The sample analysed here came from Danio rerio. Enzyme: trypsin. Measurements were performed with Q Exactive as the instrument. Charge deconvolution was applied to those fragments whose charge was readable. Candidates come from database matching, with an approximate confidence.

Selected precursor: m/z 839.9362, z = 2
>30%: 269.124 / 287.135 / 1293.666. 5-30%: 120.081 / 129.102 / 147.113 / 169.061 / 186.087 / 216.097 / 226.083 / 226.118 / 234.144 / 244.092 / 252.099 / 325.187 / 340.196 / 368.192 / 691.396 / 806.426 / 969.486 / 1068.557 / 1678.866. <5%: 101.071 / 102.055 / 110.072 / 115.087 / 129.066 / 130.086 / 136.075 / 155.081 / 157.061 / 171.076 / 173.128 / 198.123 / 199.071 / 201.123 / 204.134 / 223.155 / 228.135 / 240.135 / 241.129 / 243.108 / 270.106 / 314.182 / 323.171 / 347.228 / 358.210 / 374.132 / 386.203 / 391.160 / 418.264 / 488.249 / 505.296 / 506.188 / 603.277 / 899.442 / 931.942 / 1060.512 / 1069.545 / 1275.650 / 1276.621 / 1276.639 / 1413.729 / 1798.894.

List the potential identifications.
GQTVPQVYN[Deamidated]SVSALSK
Confidence: 99%

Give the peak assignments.
1293.666 y12 | 269.124 b3-H2O | 287.135 b3 | 186.087 b2 | 226.118 internal-PQ | 368.192 b4-H2O | 691.396 y7 | 969.486 y9 | 806.426 y8 | 325.187 internal-VPQ | 1068.557 y10 | 129.102 y1-H2O | 1678.866 parent | 169.061 b2-NH3 | 234.144 y2 | 147.113 y1 | 136.075 imm. Y | 1276.639 y12-NH3 | 173.128 internal-TV-CO | 130.086 y1-NH3 | 101.071 imm. Q | 505.296 y5 | 201.123 internal-TV | 1275.650 y12-H2O | 198.123 internal-PQ-CO | 603.277 internal-PQVYN[Deamidated] | 488.249 internal-PQVY | 270.106 b3-NH3 | 347.228 y3 | 358.210 a4 | 418.264 y4 | 228.135 internal-QV | 386.203 b4